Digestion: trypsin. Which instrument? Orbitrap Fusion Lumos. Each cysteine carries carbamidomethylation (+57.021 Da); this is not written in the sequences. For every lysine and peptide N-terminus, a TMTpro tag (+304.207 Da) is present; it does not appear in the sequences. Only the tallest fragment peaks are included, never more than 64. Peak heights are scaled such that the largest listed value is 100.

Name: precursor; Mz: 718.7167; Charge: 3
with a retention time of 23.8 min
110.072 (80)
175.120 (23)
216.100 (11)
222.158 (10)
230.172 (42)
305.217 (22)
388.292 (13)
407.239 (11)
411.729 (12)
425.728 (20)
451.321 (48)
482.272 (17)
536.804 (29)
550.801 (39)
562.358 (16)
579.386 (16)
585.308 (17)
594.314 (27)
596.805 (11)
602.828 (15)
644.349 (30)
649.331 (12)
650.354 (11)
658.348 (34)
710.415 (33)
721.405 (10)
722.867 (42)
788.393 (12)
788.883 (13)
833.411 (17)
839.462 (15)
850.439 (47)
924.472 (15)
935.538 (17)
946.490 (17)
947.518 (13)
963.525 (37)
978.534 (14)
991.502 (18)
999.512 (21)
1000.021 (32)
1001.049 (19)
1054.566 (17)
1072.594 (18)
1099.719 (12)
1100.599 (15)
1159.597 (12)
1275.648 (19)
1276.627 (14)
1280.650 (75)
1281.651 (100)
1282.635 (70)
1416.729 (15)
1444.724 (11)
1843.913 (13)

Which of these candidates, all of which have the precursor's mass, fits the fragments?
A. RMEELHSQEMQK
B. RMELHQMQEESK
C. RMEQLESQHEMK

Option A. In terms of matched b and y ions, the counts are 17 for A, 2 for B and 3 for C.

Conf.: 0.99
Peak annotations: 110.072 is H immonium | 216.100 is int SQ | 305.217 is tag ion | 411.729 is y4-NH3++ | 425.728 is b4++ | 451.321 is y1 | 482.272 is b5++ | 550.801 is b6++ | 562.358 is y2-NH3 | 579.386 is y2 | 585.308 is b7-H2O++ | 594.314 is b7++ | 644.349 is y8-NH3++ | 649.331 is b8-H2O++ | 658.348 is b8++ | 710.415 is y3 | 721.405 is b3 | 722.867 is b9++ | 788.393 is b10++ | 833.411 is b4-NH3 | 839.462 is y4 | 850.439 is b4 | 935.538 is a5 | 946.490 is b5-NH3 | 963.525 is b5 | 1054.566 is y6 | 1072.594 is a6 | 1100.599 is b6 | 1416.729 is y9-NH3 | 1444.724 is b9